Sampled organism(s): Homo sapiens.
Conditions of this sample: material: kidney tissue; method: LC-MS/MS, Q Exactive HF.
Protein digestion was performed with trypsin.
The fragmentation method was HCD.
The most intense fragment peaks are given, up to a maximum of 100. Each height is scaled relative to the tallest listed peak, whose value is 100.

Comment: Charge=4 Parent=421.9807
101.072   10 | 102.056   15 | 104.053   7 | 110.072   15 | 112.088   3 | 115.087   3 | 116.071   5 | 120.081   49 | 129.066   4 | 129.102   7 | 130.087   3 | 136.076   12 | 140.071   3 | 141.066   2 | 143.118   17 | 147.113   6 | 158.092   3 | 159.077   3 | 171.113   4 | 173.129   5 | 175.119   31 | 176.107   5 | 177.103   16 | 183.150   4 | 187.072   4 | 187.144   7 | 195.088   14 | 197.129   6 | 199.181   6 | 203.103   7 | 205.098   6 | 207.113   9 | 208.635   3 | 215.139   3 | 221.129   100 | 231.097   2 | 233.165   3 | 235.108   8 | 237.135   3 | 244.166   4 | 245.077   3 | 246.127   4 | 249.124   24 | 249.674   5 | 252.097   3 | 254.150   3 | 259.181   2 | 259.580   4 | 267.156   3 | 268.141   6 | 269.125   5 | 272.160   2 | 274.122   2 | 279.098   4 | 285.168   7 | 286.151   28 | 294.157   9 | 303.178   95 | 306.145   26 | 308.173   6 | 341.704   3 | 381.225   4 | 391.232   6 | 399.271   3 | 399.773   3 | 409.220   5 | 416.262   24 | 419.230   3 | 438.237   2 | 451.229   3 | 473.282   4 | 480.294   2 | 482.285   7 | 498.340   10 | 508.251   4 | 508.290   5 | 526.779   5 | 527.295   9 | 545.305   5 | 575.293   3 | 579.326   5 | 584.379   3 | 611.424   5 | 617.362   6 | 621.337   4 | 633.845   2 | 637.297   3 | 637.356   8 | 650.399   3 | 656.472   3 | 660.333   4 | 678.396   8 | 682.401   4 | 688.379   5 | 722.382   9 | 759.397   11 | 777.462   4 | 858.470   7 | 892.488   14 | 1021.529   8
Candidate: TFGLTLGHVVDEIQR - 99%
PTMs: none | Intensity explained: 67% | Cleavages seen: 11 of 14 | Protein: Peroxisomal bifunctional enzyme (EHHADH, Q08426) | Protein positions: 71-85 | Neutral mass: 1683.894 Da | Order not shown by the fragments: T1-F2, T5-L6, G7-H8
Matched peaks: 101.072 immonium Q; 102.056 immonium E; 110.072 immonium H; 112.088 immonium R-NH3; 120.081 immonium F; 143.118 internal GL-CO; 158.092 y1-NH3; 171.113 internal GL; 175.119 y1; 177.103 internal FG-CO; 187.144 internal LT-CO; 195.088 internal GH; 197.129 internal LT-H2O; 205.098 internal FG; 208.635 y3^2; 215.139 internal LT; 221.129 a2; 237.135 internal HV; 245.077 internal DE; 249.124 b2; 254.150 internal GLT-H2O; 272.160 internal GLT; 285.168 y2-H2O; 286.151 y2-NH3; 294.157 internal GHV; 303.178 y2; 306.145 b3; 308.173 internal LGH; 391.232 a4; 409.220 internal TLGH; 416.262 y3; 419.230 b4; 451.229 internal HVVD; 526.779 y9^2; 527.295 y4-H2O; 545.305 y4; 633.845 y11^2; 660.333 y5; 759.397 y6; 858.470 y7